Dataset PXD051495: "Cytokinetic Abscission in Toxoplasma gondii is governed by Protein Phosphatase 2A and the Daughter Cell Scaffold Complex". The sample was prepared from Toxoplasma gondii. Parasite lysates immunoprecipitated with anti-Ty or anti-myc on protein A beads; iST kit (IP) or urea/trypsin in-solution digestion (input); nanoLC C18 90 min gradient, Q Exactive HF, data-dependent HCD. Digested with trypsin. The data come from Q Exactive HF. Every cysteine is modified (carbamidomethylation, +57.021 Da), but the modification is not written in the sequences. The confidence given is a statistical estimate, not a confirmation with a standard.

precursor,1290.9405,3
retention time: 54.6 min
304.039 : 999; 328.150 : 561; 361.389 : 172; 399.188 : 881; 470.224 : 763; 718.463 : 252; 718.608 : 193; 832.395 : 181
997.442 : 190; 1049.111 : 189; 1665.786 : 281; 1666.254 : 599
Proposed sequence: (+42.01)-ADVAAAPAPNATSQAANSTEGDAAAGSARPDNSILVSM(+15.99)DK (toss-up)
Measured neutral mass: 3869.800 Da
Peak assignments:
1665.786  y34²⁺
328.150  b3
399.188  b4
470.224  b5